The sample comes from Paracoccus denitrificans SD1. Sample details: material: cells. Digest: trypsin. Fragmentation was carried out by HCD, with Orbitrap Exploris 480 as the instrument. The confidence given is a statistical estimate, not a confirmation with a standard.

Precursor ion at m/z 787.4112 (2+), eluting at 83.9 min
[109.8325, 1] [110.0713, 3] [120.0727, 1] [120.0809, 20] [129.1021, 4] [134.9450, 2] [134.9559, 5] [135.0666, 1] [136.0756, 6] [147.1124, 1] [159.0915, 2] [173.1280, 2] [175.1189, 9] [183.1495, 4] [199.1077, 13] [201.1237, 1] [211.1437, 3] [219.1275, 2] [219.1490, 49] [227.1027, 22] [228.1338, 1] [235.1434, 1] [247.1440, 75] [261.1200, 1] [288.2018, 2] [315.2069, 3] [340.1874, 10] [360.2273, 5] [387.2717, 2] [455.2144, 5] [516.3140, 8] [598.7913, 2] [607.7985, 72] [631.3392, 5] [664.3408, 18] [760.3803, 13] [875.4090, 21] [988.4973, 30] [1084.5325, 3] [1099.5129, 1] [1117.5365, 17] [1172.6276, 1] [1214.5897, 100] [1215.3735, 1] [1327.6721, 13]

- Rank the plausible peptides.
  FVLPELDEDEVIR (0.99)

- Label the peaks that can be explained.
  {"y10": 1214.5897, "b2": 247.1440, "y10²⁺": 607.7985, "a2": 219.1490, "y8": 988.4973, "internal PE": 227.1027, "y7": 875.4090, "imm F": 120.0809, "y11²⁺": 664.3408, "y9": 1117.5365, "y11": 1327.6721, "internal PE-CO": 199.1077, "y6": 760.3803, "internal LPE": 340.1874, "y1": 175.1189, "y4": 516.3140, "y5": 631.3392, "b3": 360.2273, "internal PELD": 455.2144, "internal LP-CO": 183.1495, "internal LP": 211.1437, "y3": 387.2717, "y10-H2O²⁺": 598.7913, "y2": 288.2018}

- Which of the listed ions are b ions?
  b2 and b3.